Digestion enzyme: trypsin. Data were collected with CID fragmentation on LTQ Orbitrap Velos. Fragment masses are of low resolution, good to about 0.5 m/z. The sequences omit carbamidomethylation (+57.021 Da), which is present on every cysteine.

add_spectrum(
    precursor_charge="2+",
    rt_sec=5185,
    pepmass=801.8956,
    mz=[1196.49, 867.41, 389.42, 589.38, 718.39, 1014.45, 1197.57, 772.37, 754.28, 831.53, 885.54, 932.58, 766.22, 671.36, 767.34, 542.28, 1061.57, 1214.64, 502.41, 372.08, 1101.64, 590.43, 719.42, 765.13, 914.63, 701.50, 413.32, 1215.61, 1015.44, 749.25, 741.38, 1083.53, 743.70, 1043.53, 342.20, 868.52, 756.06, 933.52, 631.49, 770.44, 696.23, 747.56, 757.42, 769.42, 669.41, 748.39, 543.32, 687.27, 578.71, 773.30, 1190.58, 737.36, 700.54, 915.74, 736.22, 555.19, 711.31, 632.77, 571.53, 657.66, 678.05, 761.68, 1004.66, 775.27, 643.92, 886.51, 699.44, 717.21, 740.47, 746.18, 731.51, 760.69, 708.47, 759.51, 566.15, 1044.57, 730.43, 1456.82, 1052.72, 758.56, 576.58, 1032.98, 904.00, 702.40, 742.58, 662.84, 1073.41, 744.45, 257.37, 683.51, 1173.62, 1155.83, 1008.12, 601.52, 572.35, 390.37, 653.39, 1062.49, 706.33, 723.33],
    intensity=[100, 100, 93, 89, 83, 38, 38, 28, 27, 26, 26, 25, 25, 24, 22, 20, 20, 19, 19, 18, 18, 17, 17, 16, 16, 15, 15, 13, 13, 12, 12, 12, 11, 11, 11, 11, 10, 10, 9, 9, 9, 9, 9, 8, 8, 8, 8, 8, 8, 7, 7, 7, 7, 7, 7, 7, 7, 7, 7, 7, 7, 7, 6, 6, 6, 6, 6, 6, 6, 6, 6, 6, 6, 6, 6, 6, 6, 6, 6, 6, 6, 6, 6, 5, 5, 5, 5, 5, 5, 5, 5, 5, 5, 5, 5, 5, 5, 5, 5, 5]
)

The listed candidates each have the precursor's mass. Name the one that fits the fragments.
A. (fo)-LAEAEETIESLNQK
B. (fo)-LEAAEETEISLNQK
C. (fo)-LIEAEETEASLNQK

Option: A; peptide: (fo)-LAEAEETIESLNQK. Matching the b and y ions to the spectrum gives 21 for A, 19 for B and 8 for C.

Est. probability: 0.90
Assignments:
389.42: y3+
502.41: y4+
589.38: y5+
718.39: y6+
831.53: y7+
932.58: y8+
1061.57: y9+
1190.58: y10+
631.49: y11++
696.23: y12++
731.51: y13++
342.20: b3+
413.32: b4+
542.28: b5+
671.36: b6+
772.37: b7+
885.54: b8+
1014.45: b9+
1101.64: b10+
1214.64: b11+
1456.82: b13+
701.50: y6-NH3+
914.63: y8-H2O+
1043.53: y9-H2O+
1173.62: y10-NH3+
653.39: b6-H2O+
867.41: b8-H2O+
1083.53: b10-H2O+
390.37: y3+ iso1
543.32: b5+ iso1
590.43: y5+ iso1
702.40: y6-NH3+ iso1
719.42: y6+ iso1
773.30: b7+ iso1
868.52: b8-H2O+ iso1
886.51: b8+ iso1
915.74: y8-H2O+ iso1
933.52: y8+ iso1
1015.44: b9+ iso1
1062.49: y9+ iso1
1215.61: b11+ iso1